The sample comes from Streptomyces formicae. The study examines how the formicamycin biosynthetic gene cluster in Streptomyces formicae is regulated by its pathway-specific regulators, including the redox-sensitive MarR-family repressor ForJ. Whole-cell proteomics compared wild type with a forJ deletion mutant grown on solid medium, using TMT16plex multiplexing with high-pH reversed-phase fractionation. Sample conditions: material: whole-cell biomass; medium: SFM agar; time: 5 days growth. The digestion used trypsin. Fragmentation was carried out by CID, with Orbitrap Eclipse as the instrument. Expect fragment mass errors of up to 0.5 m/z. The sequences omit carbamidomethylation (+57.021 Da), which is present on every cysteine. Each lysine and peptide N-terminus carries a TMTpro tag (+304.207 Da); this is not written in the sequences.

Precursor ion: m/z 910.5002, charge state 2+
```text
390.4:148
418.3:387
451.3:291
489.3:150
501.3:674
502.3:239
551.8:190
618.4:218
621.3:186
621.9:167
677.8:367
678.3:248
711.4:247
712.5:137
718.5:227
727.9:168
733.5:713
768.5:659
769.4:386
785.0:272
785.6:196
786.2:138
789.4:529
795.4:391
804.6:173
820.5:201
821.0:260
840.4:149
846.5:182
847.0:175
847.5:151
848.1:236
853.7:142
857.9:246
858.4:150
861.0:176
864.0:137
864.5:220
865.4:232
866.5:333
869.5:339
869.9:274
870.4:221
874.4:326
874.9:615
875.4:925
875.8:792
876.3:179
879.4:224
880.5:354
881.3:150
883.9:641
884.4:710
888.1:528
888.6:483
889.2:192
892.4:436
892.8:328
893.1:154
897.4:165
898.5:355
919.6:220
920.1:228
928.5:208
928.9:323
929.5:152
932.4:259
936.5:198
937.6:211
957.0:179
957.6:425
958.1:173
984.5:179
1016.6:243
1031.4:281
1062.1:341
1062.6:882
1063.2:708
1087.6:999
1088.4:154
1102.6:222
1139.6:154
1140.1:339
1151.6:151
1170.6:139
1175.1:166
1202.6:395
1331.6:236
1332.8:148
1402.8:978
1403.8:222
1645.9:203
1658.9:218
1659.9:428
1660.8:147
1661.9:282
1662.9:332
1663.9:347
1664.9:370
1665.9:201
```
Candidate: IAEDAGAVAVMALER 0.99
PTMs: only the fixed ones; Formula: C72[13C]7H135N19[15N]2O25S; Precursor mass error: +1.3 ppm; Intensity explained: 22%; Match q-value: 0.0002; Protein: Pyridoxal 5'-phosphate synthase subunit PdxS (pdxS, A0ABY3WQT4); Precursor neutral mass: 1818.986 Da; Residues whose order the peaks leave open: G6-A7, V10-E14
Matched peaks:
1087.6	y11
1402.8	y14
733.5	b4
789.4	y7
888.6	y8
1202.6	y12
418.3	b1
1031.4	b8
932.4	b7
1016.6	y10
1331.6	y13
718.5	y6
1102.6	b9
618.4	b3
1645.9	b14
804.6	b5
489.3	b2
390.4	a1